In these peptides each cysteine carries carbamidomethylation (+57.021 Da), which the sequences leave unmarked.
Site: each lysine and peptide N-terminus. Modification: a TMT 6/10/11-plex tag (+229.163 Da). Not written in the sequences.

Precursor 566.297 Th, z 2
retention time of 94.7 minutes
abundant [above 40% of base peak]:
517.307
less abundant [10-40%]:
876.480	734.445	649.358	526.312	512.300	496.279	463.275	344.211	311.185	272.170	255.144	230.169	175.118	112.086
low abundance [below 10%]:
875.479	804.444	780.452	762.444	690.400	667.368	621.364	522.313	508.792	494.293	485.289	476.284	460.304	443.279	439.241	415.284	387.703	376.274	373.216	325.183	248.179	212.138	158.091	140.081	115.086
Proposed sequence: NVS[+79.9663]HIPR
Estimated probability: 99%
Modifications: phosphorylation on S3
Calculated mass: 1130.5800 Da
Matched intensity: 64%
Cleavages seen: 5 of 6
Source protein: Flagellar associated protein (CHLRE_03g199500v5, A0A2K3DZI2)
Protein positions: 315-321
Measured neutral mass: 1130.579 Da
Annotated peaks: 175.118 is y1 +R; 272.170 is y2 +P; 522.313 is y4 +HI; 344.211 is b1 +N; 443.279 is b2 +V; 158.091 is y1-NH3; 255.144 is y2-NH3; 690.400 is y6-H3PO4; 512.300 is b3-H3PO4; 649.358 is b4-H3PO4; 325.183 is b4-H3PO4 2+; 762.444 is b5-H3PO4; 415.284 is a2; 517.307 is precursor-H3PO4 2+; 112.086 is R-NH3 immonium; 230.169 is tag ion

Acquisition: This sample is of Chlamydomonas reinhardtii origin. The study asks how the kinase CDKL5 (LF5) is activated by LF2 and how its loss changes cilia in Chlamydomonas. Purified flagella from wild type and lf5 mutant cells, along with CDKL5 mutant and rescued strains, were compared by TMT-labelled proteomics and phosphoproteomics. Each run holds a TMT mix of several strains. Sample details: method: TMT 6-plex, Q Exactive Plus. Protein cleavage by trypsin. The experiment used HCD for fragmentation.